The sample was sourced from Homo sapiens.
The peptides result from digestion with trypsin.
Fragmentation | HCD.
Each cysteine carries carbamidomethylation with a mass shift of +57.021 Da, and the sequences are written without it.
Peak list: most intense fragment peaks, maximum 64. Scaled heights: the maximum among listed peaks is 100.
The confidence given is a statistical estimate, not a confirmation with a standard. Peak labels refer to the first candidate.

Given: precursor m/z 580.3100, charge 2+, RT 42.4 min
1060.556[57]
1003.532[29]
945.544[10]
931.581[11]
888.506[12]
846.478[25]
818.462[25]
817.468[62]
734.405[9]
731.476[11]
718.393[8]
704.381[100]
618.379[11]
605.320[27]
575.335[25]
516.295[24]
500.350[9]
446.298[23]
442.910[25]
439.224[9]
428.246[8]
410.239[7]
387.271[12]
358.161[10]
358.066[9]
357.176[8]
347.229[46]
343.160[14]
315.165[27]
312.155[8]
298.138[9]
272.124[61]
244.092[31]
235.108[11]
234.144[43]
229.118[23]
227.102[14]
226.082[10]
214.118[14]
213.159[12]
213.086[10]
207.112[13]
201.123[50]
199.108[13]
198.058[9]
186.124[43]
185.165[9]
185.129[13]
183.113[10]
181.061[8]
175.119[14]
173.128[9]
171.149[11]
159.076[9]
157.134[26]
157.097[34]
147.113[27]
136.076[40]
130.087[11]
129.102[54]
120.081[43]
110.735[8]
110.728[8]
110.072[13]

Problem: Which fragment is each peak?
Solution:
704.38	y6
817.47	y7
272.12	b3
1060.56	y10
129.10	a2
201.12	internal-LS
347.23	y3
234.14	y2
157.10	b2
244.09	internal-GDA
1003.53	y9
315.17	a4
147.11	y1
157.13	internal-AL-CO
575.34	y5
229.12	internal-EV
446.30	y4
343.16	b4
185.13	internal-AL
888.51	y8
213.16	internal-VL
130.09	y1-NH3
358.16	internal-EEV
183.11	internal-LS-H2O
173.13	internal-LS-CO
185.17	internal-VL-CO
357.18	internal-GDAL

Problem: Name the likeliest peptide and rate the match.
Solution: VGDALEEVLSK
Match confidence: highly likely
Other possibilities: n/a

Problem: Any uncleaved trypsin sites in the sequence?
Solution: None were missed.

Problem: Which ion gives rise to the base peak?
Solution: The peak at m/z 704.381 comes from y6, that is, the last 6 residues (EEVLSK), charge 1+.

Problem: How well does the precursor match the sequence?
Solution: -6.7 ppm, based on a calculated m/z of 580.3139.